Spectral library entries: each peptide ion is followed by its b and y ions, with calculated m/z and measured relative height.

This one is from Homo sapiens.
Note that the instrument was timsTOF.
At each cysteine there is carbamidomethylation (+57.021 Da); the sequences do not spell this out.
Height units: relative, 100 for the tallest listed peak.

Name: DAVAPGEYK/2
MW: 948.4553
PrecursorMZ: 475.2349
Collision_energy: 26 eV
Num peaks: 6
310.176 31 y2
357.177 30 b4
496.240 23 y4
593.293 82 y5
664.330 100 y6
763.398 48 y7

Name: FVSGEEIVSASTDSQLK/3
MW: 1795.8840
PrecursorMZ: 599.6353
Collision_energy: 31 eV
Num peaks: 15
334.176 41 b3
389.701 72 y7^2
475.287 32 y4
590.314 41 y5
649.283 62 b6
691.362 100 y6
732.365 32 y14^2
762.367 58 b7
778.394 25 y7
849.431 55 y8
936.463 48 y9
948.467 42 b9
1035.532 33 y10
1148.616 17 y11
1277.658 32 y12

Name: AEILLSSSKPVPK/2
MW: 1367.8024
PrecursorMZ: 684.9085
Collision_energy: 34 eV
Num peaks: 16
314.171 100 b3
343.234 57 y3
427.255 71 b4
440.287 53 y4
540.339 37 b5
568.382 68 y5
627.371 54 b6
655.414 37 y6
714.403 61 b7
742.446 54 y7
829.478 76 y8
942.562 63 y9
1026.583 8 b10
1055.646 70 y10
1125.651 44 b11
1168.730 9 y11

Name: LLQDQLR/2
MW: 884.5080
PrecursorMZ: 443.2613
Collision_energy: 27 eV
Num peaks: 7
227.175 7 b2
288.203 8 y2
355.234 6 b3
416.262 9 y3
531.289 21 y4
659.347 100 y5
772.431 5 y6

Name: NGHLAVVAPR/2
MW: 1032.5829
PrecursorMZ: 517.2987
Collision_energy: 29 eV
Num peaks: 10
309.131 84 b3
422.215 44 b4
442.277 89 y4
493.252 36 b5
541.346 53 y5
592.320 46 b6
612.383 100 y6
725.467 86 y7
762.426 38 b8
919.547 46 y9

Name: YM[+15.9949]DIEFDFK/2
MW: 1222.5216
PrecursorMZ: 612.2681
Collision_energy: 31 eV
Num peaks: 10
294.181 69 y2
409.208 72 y3
539.217 77 b4
556.277 62 y4
668.260 83 b5
685.319 57 y5
798.403 100 y6
815.328 59 b6
913.430 68 y7
930.355 48 b7

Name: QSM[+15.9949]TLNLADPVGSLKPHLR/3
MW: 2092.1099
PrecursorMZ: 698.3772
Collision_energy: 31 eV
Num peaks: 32
288.203 17 y2
363.133 18 b3
425.262 14 y3
425.767 25 y7^2
454.277 19 y8^2
464.181 13 b4
503.811 19 y9^2
522.315 47 y4
552.338 100 y10^2
577.265 19 b5
609.851 39 y11^2
645.370 76 y12^2
650.410 29 y5
691.308 23 b6
701.912 56 y13^2
758.933 95 y14^2
763.494 5 y6
804.392 19 b7
815.475 25 y15^2
850.526 12 y7
865.999 40 y16^2
875.429 22 b8
907.547 25 y8
939.517 29 y17^2
983.033 47 y18^2
990.456 31 b9
1006.616 12 y9
1103.668 31 y10
1186.577 14 b11
1218.695 15 y11
1289.732 34 y12
1330.631 10 b13

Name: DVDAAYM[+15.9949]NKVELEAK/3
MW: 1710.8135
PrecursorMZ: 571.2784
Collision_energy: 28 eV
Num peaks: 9
347.193 44 y3
589.319 76 y5
620.816 42 y10^2
656.334 100 y11^2
691.853 95 y12^2
749.366 80 y13^2
798.901 55 y14^2
930.525 35 y8
1077.561 50 y9

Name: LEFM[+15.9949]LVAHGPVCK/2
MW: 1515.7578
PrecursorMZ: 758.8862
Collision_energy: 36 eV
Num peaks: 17
243.134 73 b2
307.143 45 y2
390.202 40 b3
503.265 30 y4
537.238 48 b4
560.286 18 y5
650.322 78 b5
697.345 57 y6
749.390 48 b6
768.382 58 y7
820.427 58 b7
867.451 70 y8
957.486 40 b8
980.535 100 y9
1127.570 28 y10
1210.629 26 b11
1274.638 18 y11

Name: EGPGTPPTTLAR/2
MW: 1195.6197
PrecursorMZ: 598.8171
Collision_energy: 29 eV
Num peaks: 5
442.193 68 b5
658.388 48 y6
755.441 100 y7
856.489 48 y8
913.510 42 y9

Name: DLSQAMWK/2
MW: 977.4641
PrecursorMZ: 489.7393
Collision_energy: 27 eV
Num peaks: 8
229.118 33 b2
333.192 30 y2
464.233 34 y3
515.246 37 b5
535.270 35 y4
646.286 42 b6
663.328 20 y5
750.360 100 y6

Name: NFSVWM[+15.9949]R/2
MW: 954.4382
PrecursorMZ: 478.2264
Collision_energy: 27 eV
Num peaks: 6
322.154 63 y2
448.219 56 b4
508.234 90 y3
607.302 58 y4
694.334 100 y5
841.403 74 y6

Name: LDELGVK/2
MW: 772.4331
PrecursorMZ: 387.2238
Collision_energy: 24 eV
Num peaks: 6
303.203 52 y3
358.161 15 b3
416.287 25 y4
471.245 18 b4
545.329 26 y5
660.356 100 y6